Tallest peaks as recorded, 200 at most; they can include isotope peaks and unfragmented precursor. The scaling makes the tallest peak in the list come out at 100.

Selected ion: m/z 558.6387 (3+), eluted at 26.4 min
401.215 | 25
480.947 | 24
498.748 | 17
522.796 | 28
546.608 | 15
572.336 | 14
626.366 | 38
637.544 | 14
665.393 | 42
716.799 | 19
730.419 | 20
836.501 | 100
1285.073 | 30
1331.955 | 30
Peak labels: y3 +PER = 401.215, y5 +PK = 626.366, y7 +PL = 836.501, y9++ +HA = 522.796, y10++ +V = 572.336, y12++ +SV = 665.393
Top candidate: DTQSVVHAPLPKPER
Reliability: 90%
Runners-up: n/a
Molecular formula: C73H120N22O23
Monoisotopic mass: 1672.8897 Da
Error: +2.7 ppm
Explained intensity: 59%
Cleavages seen: 6 of 14
Stretches of unproven order: D1-Q3, S4-V5, H7-A8, P9-L10, P11-K12, P13-R15

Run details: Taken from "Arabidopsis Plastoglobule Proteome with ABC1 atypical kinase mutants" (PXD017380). The sample is from Arabidopsis thaliana. Sample conditions: strain: Col-0; time: 2.5 weeks growth; medium: soil, 16 hour photoperiod. The digestion used trypsin. For these measurements the instrument was Q Exactive.